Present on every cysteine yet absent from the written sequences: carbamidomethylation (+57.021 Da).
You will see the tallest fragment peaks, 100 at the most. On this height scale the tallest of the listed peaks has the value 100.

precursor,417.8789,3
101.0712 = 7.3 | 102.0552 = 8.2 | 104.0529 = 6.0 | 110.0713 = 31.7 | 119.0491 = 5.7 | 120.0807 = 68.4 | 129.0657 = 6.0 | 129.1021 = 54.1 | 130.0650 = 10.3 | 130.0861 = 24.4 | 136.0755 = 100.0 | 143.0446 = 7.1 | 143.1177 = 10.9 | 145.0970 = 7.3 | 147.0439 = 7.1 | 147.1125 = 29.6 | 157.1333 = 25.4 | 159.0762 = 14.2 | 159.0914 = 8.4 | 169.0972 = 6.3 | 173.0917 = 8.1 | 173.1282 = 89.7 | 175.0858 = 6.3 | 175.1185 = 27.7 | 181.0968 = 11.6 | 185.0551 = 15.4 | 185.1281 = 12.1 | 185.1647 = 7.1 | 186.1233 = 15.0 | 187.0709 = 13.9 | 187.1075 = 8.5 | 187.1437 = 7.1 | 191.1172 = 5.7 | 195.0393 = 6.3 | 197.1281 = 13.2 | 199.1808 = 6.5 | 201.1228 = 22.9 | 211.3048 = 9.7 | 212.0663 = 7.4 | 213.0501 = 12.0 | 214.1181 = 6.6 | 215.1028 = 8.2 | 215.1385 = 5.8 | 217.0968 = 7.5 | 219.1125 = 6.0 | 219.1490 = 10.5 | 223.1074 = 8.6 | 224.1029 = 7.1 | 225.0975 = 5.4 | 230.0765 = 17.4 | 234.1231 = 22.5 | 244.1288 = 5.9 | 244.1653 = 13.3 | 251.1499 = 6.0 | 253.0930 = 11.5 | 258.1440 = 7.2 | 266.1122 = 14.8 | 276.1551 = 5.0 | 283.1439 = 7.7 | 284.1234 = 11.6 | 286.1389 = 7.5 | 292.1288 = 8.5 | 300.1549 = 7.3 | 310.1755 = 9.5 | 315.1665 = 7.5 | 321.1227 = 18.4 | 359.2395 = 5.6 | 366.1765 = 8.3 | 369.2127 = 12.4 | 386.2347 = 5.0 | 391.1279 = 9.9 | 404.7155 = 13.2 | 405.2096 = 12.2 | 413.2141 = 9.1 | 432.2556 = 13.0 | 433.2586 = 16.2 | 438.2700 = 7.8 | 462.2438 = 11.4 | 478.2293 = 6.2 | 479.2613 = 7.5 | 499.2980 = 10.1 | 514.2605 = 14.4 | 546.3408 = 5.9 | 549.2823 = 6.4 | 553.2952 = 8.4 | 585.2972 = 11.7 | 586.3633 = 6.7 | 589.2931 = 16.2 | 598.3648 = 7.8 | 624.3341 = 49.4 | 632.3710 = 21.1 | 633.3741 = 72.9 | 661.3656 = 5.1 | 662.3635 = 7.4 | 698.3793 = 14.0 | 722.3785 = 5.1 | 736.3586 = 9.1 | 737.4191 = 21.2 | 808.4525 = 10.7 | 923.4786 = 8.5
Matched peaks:
  147.1125 y1+
  310.1755 y2+
  438.2700 y3+
  553.2952 y4+
  624.3341 y5+
  737.4191 y6+
  369.2127 y6++
  808.4525 y7+
  923.4786 y8+
  462.2438 y8++
  230.0765 b2+
  129.1021 y1-H2O+
  130.0861 y1-NH3+
  212.0663 b2-H2O+
  213.0501 b2-NH3+
  286.1389 int VDA
  300.1549 int DAL
  315.1665 int ADK
  478.2293 int ADKY
  136.0755 imm. Y
Possible peptides: {"DNVDALADKYK": 0.99}
Elemental formula: C54H86N14O20 | Theoretical neutral mass: 1250.6143 Da | Explained intensity: 29% | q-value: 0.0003 | From protein: Nesprin-1-like (LOC116308019, A0A6P8J3K3) | Precursor neutral mass: 1250.615 Da | Residues whose order the peaks leave open: D1-N2

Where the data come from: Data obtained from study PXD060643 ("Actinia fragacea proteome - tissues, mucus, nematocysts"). Taxon: Actinia fragacea. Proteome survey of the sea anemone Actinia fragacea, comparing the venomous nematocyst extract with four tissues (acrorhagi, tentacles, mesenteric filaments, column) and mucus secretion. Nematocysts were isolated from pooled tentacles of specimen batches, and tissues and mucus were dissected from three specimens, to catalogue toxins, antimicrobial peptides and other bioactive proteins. Sample details: material: nematocysts; extract: SDT buffer protein extract, trypsin digest. The proteins underwent trypsin digestion. Acquisition was done on Q Exactive HF.